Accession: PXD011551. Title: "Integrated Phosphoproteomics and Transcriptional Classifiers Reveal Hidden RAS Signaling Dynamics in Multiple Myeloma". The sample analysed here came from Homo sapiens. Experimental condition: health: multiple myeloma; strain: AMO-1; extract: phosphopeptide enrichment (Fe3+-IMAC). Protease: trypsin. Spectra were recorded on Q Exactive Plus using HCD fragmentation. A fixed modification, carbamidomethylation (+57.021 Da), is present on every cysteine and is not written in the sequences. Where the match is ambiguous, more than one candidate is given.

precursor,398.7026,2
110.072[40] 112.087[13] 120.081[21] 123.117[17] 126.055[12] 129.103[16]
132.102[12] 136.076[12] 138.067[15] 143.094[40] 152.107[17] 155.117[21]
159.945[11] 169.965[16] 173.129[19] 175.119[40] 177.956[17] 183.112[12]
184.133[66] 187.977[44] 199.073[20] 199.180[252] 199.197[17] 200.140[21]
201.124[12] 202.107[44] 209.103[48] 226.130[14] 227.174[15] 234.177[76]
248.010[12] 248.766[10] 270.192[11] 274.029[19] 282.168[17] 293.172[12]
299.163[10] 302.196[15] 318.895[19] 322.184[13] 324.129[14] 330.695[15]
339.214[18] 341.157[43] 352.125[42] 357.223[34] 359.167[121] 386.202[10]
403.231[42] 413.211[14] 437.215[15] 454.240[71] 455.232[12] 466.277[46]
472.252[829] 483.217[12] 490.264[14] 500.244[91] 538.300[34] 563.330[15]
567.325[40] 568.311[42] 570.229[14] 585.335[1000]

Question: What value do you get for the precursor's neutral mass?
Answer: Taking the proton mass 1.00728 off the m/z and then multiplying by 2 gives 795.391 Da.

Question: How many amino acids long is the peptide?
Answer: It contains 7 residues.

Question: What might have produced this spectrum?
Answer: LIS(+79.97)GQAK
Assignment confidence: 90%

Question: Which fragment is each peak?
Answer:
  403.231 y4
  570.229 y5 +S(+79.97)
  227.174 b2 +LI
  129.103 y1-18
  200.140 y2-18
  201.124 y2-17
  386.202 y4-17
  472.252 y5-98
  585.335 y6-98
  293.172 y6-98^2+
  199.180 a2

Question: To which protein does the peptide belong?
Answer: PCNA-interacting partner (PARPBP, Q9NWS1), residues 566 to 572.

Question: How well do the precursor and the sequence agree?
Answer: The expected m/z is 398.7019, making the error +1.9 ppm.